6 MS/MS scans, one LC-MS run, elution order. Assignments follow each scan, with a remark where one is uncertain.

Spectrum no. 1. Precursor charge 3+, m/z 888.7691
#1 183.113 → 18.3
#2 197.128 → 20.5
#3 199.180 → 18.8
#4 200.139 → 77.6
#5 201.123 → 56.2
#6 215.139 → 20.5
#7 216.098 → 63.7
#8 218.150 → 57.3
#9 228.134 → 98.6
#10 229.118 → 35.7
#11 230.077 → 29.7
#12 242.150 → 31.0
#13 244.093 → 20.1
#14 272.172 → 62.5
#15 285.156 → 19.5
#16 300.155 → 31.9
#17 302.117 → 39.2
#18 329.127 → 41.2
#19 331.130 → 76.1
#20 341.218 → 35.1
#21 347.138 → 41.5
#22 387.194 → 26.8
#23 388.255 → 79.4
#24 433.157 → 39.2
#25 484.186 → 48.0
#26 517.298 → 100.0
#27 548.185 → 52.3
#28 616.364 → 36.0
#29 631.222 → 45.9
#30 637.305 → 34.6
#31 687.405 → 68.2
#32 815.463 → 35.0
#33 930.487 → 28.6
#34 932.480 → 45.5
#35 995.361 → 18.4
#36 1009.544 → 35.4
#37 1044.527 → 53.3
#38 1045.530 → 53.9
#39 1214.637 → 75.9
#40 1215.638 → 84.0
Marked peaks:
218.150,y2 +AK
388.255,y4 +GL
517.298,y5 +E
616.364,y6 +V
687.405,y7 +A
216.098,b2 +QS
347.138,b3 +M
995.361,b9
200.139,y2-H2O
201.123,y2-NH3
329.127,b3-H2O
484.186,b5-NH3
631.222,b6-NH3
197.128,TI-H2O internal
215.139,TI internal
228.134,LN internal
229.118,VE internal
230.077,ND internal
242.150,GLA internal
285.156,NLG internal
300.155,EAV internal
302.117,PGM[Oxidation] internal
341.218,ILN internal
433.157,MPGM[Oxidation] internal
548.185,PGM[Oxidation]MD internal
Top hit: QSMPGM[Oxidation]MDTILNLGLNDEAVEGLAK as its M+1 isotope
Confidence: moderate, 75%
Competing matches: QSMPGMM[Oxidation]DTILNLGLNDEAVEGLAK as its M+1 isotope, very low, 10%
Precursor neutral mass: 2663.285 Da (M+1 peak)

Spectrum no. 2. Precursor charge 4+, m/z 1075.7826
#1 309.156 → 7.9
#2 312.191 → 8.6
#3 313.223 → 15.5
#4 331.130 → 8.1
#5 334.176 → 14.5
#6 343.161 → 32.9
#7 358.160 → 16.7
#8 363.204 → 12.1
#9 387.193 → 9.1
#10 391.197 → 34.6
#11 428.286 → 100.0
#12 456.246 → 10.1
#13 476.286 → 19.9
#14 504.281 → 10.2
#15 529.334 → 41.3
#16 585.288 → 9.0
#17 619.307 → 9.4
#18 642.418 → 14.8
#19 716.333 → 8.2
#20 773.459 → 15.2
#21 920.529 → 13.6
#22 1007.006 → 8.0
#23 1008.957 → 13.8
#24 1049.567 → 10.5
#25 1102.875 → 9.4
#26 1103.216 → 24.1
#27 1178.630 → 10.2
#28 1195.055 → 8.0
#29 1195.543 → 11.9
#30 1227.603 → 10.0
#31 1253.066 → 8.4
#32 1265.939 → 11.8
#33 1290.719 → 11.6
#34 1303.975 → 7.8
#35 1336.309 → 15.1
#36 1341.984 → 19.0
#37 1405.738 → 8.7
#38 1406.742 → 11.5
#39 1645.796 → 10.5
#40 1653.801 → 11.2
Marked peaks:
428.286,y4
529.334,y5 +T
642.418,y6 +I
773.459,y7 +M
920.529,y8 +F
1049.567,y9 +E
1290.719,y11 +IQ
1405.738,y12 +D
1007.006,y18 2+
1653.801,y30 2+
1102.875,y30 3+
334.176,b3 +YLG
391.197,b4 +G
504.281,b5 +I
619.307,b6 +D
313.223,y3-H2O
363.204,a4
476.286,a5
312.191,ITP internal
343.161,GGID internal
358.160,DLE internal
1103.216,y30 3+ isotope
1406.742,y12 isotope
Top hit: YLGGIDLEMPQTFHNVINGGEHADNGIDIQEFMITPIAK as its M+2 isotope
Confidence: moderate, 65%
Competing matches: YLGGIDLEMPQTFHNVINGGEHADNGIDIQEFMITPLAK as its M+2 isotope, very low, 15%; YLGGIDLEMPQTFHNVIN[Deamidated]GGEHADNGIDIQEFMITPIAK as its M+1 isotope, very low, 5%
Precursor neutral mass: 4299.101 Da (M+2 peak)

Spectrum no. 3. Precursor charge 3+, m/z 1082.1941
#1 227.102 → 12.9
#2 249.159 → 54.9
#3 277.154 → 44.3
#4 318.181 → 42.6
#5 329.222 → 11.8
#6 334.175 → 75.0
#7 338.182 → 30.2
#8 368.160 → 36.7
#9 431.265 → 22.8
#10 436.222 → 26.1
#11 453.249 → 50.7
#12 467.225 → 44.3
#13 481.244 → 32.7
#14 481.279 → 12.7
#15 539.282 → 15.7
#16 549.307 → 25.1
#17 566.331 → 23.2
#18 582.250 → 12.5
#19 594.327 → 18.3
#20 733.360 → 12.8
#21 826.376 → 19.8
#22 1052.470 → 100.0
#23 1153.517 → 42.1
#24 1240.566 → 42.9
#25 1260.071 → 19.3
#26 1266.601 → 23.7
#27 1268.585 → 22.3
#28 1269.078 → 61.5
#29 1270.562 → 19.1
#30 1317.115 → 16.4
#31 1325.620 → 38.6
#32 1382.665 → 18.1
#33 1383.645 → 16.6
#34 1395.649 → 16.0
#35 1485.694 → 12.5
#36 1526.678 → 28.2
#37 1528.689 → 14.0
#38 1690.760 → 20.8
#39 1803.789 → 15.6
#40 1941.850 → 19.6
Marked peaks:
338.182,y2 +YR
467.225,y3 +E
582.250,y4 +D
826.376,y6 +LM
1052.470,y8 +PE
1153.517,y9 +T
1266.601,y10 +I
1395.649,y11 +E
1526.678,y12 +M
1941.850,y15 +HN[Deamidated]Y
1240.566,y21 2+
1269.078,y22 2+ +G
1325.620,y23 2+ +L
277.154,b2 +LY
334.175,b3 +G
481.244,b4 +F
594.327,b5 +I
1260.071,y22-H2O 2+
249.159,a2
453.249,a4
566.331,a5
227.102,PE internal
318.181,GFI internal
368.160,YGF internal
431.265,GFIL internal
539.282,PGGLVD internal
Top hit: LYGFILGPGGLVDHN[Deamidated]YMEITPELMDEYR as its M+1 isotope
Confidence: moderate, 70%
Competing matches: LYGFILGPGGLVDHNYMEITPELMDEYR as its M+2 isotope, very low, 20%
Precursor neutral mass: 3243.560 Da (M+1 peak)

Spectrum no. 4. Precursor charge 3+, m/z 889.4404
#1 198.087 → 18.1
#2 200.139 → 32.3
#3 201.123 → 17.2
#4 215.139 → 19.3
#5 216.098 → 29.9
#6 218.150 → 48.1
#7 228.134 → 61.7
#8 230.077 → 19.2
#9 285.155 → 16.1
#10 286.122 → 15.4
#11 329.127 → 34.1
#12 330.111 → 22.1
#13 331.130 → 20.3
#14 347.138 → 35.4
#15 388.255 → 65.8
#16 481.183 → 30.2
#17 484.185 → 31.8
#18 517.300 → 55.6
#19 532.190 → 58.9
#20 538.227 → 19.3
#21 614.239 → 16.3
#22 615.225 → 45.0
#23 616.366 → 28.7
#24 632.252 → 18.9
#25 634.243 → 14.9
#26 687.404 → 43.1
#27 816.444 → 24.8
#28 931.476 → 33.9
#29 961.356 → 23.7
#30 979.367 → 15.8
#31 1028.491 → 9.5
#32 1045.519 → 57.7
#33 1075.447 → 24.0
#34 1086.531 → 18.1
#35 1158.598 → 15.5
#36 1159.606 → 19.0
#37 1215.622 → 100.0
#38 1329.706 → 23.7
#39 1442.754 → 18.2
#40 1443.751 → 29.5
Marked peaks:
218.150,y2 +AK
388.255,y4 +GL
517.300,y5 +E
616.366,y6 +V
687.404,y7 +A
816.444,y8 +E
931.476,y9 +D
1045.519,y10 +N
1158.598,y11 +L
1215.622,y12 +G
1442.754,y14 +NL
216.098,b2 +QS
347.138,b3 +M
632.252,b6 +PGM
200.139,y2-H2O
201.123,y2-NH3
1028.491,y10-NH3
198.087,b2-H2O
329.127,b3-H2O
330.111,b3-NH3
484.185,b5-NH3
614.239,b6-H2O
615.225,b6-NH3
215.139,TI internal
228.134,LN internal
230.077,ND internal
285.155,NLG internal
286.122,MPG internal
1159.606,y11 isotope
1443.751,y14 isotope
Top hit: QSMPGMM[Oxidation]DTILNLGLNDEAVEGLAK as its M+3 isotope
Confidence: very high, 98%
Molecular formula: C111H187N29O40S3 | Share of listed intensity explained: 80% | Backbone bonds with an ion: 14 of 24 | Precursor neutral mass: 2665.299 Da (M+3 peak)

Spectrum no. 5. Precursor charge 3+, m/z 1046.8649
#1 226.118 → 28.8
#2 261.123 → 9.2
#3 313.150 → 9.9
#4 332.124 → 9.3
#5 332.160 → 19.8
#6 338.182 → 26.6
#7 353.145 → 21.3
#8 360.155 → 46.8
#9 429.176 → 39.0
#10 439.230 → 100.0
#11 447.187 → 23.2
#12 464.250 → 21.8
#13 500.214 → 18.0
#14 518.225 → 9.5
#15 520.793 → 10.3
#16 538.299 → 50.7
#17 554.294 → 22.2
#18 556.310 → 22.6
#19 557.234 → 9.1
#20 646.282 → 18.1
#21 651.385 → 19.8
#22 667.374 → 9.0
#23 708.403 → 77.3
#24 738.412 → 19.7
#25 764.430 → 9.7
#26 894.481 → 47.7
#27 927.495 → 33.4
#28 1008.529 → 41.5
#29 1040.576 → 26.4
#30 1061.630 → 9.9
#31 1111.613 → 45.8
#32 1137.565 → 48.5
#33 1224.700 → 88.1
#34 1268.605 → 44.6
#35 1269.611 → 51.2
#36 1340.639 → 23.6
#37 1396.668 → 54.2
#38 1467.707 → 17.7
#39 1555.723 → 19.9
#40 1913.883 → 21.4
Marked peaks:
338.182,y2 +YR
439.230,y3 +T
538.299,y4 +V
651.385,y5 +L
708.403,y6 +G
894.481,y7 +W
1008.529,y8 +N
1137.565,y9 +E
1268.605,y10 +M
1396.668,y12 +GA
1467.707,y13 +A
1913.883,y17
261.123,b2 +YP
927.495,b8
1040.576,b9 +L
1111.613,b10 +A
1224.700,b11 +L
226.118,PQ internal
313.150,PQS internal
360.155,PDF internal
447.187,PDFS internal
518.225,PDFSA internal
554.294,PQSLQ internal
667.374,PQSLQL internal
1269.611,y10 isotope
Top hit: YPLPQSLQLALPDFSAGAMENWGLVTYR as its M+1 isotope
Confidence: very high, 99%
Molecular formula: C145H217N35O41S | Share of listed intensity explained: 78% | Backbone bonds with an ion: 16 of 27 | Precursor neutral mass: 3137.573 Da (M+1 peak)

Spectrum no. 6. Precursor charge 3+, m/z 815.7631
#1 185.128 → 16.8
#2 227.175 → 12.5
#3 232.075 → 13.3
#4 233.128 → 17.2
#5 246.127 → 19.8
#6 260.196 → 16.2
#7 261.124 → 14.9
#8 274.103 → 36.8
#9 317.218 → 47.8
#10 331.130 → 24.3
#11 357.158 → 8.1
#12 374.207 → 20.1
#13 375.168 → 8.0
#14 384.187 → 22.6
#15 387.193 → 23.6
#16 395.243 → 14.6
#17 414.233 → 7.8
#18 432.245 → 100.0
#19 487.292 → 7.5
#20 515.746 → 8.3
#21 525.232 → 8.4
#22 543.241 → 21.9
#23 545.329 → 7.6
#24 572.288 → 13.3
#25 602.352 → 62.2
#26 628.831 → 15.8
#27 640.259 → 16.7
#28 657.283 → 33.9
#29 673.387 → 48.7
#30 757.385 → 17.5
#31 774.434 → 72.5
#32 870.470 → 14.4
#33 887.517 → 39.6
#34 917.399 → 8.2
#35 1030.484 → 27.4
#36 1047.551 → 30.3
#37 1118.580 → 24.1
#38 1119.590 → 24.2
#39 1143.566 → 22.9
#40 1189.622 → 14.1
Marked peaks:
260.196,y2 +IK
317.218,y3 +G
432.245,y4 +N[Deamidated]
545.329,y5 +L
602.352,y6 +G
673.387,y7 +A
774.434,y8 +T
887.517,y9 +L
1047.551,y10 +C[Carbamidomethyl]
1118.580,y11 +A
1189.622,y12 +A
274.103,b3 +SAD
543.241,b6 +PTA
657.283,b7 +N
917.399,b9 +PY
1030.484,b10 +L
1143.566,b11 +L
414.233,y4-H2O
525.232,b6-H2O
640.259,b7-NH3
185.128,LA internal
227.175,LL internal
232.075,AC[Carbamidomethyl] internal
233.128,PY-CO internal
261.124,PY internal
374.207,PYL internal
375.168,NPY internal
384.187,PTAN internal
487.292,PYLL internal
1119.590,y11 isotope
Top hit: SADPTANPYLLLAAC[Carbamidomethyl]LTAGLN[Deamidated]GIK
Confidence: very high, 99%
Molecular formula: C108H177N27O35S | Share of listed intensity explained: 83% | Backbone bonds with an ion: 17 of 23 | Precursor neutral mass: 2444.267 Da

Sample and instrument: The proteins were cleaved with trypsin. Data were collected with HCD fragmentation on Q Exactive.